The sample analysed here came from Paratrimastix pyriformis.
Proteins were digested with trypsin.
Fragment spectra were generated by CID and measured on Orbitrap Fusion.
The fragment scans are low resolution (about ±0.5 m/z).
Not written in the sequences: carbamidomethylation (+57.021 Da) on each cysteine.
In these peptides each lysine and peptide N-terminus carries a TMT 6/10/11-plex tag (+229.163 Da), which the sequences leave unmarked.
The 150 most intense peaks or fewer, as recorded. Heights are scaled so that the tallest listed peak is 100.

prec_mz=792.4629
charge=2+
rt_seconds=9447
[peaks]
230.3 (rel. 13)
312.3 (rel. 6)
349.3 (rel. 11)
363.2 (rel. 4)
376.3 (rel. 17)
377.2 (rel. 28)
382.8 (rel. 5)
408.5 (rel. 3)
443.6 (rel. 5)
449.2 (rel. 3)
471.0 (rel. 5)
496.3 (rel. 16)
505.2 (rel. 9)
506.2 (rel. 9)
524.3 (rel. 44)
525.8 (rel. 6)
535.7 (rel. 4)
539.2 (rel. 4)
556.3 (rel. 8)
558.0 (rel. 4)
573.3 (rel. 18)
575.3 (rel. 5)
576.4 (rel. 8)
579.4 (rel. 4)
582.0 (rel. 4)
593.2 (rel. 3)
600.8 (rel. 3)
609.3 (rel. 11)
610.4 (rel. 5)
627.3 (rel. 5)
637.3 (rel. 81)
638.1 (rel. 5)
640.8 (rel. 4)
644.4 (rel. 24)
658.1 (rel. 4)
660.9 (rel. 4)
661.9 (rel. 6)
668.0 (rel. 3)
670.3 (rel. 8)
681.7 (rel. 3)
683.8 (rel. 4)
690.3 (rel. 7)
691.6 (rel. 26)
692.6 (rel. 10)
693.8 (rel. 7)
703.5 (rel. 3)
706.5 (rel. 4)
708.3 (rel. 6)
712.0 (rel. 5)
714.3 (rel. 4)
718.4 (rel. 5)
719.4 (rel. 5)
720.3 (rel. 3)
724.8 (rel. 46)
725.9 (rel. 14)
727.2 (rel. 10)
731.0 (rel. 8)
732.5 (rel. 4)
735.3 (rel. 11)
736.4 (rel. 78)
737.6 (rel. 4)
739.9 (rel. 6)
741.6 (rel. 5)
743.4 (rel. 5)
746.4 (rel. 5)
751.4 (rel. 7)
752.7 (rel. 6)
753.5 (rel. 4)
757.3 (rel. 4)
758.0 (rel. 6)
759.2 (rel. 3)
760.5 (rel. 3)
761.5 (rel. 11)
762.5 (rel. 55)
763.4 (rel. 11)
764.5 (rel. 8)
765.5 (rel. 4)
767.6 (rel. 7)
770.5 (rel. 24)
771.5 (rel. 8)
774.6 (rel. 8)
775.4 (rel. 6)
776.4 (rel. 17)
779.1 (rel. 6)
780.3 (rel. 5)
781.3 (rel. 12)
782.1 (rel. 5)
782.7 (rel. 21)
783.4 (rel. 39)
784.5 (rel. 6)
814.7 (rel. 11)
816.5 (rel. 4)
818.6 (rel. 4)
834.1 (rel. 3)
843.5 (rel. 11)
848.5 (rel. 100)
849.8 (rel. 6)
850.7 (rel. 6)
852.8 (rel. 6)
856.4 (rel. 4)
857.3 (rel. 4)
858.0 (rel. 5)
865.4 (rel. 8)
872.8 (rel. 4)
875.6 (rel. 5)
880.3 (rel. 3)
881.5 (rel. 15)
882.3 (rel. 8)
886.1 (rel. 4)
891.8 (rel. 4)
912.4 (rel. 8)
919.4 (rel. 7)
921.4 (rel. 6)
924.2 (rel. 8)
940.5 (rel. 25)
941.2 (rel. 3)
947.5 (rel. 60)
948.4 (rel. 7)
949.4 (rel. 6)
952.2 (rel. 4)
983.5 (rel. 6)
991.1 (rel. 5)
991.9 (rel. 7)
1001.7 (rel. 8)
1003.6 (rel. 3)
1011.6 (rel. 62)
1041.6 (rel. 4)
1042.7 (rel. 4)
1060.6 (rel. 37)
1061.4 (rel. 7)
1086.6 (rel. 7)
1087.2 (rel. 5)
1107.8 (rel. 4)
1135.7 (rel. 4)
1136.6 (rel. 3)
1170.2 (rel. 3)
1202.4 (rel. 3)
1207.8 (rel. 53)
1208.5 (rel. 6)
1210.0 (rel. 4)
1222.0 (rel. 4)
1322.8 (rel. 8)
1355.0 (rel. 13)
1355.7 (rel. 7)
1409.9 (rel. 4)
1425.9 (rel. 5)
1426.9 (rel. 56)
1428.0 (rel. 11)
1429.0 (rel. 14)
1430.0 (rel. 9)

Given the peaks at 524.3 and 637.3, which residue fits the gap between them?
Observed 113.0, residue mass 113.1, matched to leucine or isoleucine (L/I).

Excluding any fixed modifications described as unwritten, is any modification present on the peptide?
No modification to report.

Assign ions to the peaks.
363.2: y3
573.3: y5
644.4: y6
848.5: y8
947.5: y9
1060.6: y10
1207.8: y11
377.2: b1
524.3: b2
637.3: b3
736.4: b4
940.5: b6
1011.6: b7
1322.8: b10
556.3: y5-NH3
627.3: y6-NH3
506.2: b2-H2O
718.4: b4-H2O
776.4: b5-NH3
349.3: a1
496.3: a2
609.3: a3
783.4: parent-H2O^2+
737.6: b4 iso1
948.4: y9 iso1
1061.4: y10 iso1

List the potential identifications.
- FFLVGFAPLTSR: 0.99

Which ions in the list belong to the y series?
y3, y5, y6, y8, y9, y10 and y11.

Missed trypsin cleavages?
None.

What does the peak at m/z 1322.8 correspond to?
m/z 1322.8 is b10: the first 10 residues (FFLVGFAPLT), charge 1+.